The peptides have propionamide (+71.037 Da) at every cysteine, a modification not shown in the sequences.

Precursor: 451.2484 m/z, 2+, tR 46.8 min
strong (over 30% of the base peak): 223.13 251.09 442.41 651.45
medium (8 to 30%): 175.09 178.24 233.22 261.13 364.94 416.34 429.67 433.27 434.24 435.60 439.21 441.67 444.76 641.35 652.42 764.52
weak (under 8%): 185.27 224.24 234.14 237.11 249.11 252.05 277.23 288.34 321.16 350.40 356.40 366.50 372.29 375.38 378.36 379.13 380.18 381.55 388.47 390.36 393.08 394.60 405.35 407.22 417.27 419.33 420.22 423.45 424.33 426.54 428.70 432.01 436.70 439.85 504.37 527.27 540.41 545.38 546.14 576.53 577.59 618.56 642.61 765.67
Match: HIFEISR
ID confidence: confident
PTMs: none; Elemental formula: C41H64N12O11; Calculated mass: 900.4818 Da; Matched intensity: 48%; Bond coverage: 5 of 6; Precursor neutral mass: 900.482 Da; Termini: one end was not made by the enzyme
Peak labels: 175.09: y1; 223.13: a2; 233.22: b2-18; 251.09: b2; 375.38: y3; 442.41: parent-18^2+; 504.37: y4; 527.27: b4; 651.45: y5; 652.42: y5 isotope; 764.52: y6; 765.67: y6 isotope

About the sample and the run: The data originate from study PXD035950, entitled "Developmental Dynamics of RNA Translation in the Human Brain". This one is from Homo sapiens. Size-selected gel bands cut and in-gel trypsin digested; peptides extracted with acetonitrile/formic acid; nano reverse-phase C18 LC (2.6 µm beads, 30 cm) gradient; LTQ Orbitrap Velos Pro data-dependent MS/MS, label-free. Experimental condition: material: neurons. The protease used was trypsin. Mass spectrometer: LTQ Orbitrap Velos. Fragmentation method: CID. MS2 resolution: low (0.5 m/z tolerance).